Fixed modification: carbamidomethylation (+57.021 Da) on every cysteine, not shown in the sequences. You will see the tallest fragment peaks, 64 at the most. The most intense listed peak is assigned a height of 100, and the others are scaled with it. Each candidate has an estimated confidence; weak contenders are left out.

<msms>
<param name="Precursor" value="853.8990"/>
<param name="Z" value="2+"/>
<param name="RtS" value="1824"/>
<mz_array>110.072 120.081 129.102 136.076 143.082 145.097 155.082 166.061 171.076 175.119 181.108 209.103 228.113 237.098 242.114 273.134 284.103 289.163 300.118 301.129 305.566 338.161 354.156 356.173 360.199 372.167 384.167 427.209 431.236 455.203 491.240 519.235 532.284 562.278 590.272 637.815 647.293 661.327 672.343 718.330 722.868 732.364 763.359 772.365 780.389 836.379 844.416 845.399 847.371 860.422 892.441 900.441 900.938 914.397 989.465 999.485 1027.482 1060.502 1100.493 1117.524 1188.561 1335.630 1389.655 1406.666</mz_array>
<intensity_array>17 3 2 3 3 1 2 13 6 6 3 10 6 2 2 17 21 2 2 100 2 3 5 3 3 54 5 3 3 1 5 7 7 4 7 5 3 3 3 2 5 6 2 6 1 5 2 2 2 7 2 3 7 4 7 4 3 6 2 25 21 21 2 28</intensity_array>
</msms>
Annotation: y1 at 175.119; y2 at 289.163; y3 at 360.199; y4 at 431.236; y5 at 532.284; y6 at 661.327; y7 at 732.364; y8 at 860.422; y9 at 989.465; y10 at 1060.502; y11 at 1117.524; y12 at 1188.561; y13 at 1335.630; y14 at 1406.666; y15^2+ at 772.365; b2 at 301.129; b3 at 372.167; b4 at 519.235; b5 at 590.272; b6 at 647.293; b7 at 718.330; b8 at 847.371; y11-NH3 at 1100.493; y15-H2O^2+ at 763.359; b3-H2O at 354.156; a2 at 273.134; a4 at 491.240; a5 at 562.278; int(AA) at 143.082; int(HA-CO) at 181.108; int(HA) at 209.103; int(HAF) at 356.173; int(HAFA) at 427.209; imm. H at 110.072; imm. F at 120.081; imm. Y at 136.076
Best match: YHAFAGAEQAETAANR [almost certain]
Mods: none
Elemental formula: C73H107N23O25
Theoretical neutral mass: 1705.7808 Da
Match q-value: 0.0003
Observed mass: 1705.783 Da
Order not shown by the fragments: none

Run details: Species of origin: Mus musculus. Sample details: treatment: pulsed SILAC heavy lysine diet. Protease for the digest: trypsin. Fragmentation type: HCD.